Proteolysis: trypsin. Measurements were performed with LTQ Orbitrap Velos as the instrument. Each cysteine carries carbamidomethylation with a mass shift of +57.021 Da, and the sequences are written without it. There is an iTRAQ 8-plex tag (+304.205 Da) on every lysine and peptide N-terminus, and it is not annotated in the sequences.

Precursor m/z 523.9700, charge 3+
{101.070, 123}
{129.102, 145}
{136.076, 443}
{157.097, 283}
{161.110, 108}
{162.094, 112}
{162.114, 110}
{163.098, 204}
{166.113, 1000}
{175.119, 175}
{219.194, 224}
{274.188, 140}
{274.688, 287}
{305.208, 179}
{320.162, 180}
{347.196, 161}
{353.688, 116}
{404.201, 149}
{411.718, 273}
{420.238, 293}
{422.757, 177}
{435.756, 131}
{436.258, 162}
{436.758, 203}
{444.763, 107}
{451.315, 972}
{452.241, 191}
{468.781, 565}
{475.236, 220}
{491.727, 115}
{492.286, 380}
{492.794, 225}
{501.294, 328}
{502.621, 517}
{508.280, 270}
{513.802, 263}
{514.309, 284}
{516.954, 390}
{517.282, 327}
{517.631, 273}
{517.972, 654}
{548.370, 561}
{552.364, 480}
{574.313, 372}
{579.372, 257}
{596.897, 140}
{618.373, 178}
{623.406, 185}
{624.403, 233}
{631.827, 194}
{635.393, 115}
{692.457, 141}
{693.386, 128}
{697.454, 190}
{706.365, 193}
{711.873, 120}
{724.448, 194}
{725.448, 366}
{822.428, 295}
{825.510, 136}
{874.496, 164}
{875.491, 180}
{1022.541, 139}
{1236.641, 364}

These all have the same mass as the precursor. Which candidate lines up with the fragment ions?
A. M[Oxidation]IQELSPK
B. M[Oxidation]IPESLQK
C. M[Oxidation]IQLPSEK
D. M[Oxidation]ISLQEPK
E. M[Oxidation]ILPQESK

A, that is, M[Oxidation]IQELSPK.

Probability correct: 0.90
Labelled peaks: 101.070 immonium Q | 274.688 y2²⁺ | 305.208 cleaved tag | 451.315 y1 | 452.241 b1 | 517.972 parent-H2O³⁺ | 548.370 y2 | 618.373 y3-NH3 | 635.393 y3 | 693.386 b3 | 822.428 b4 | 1022.541 b6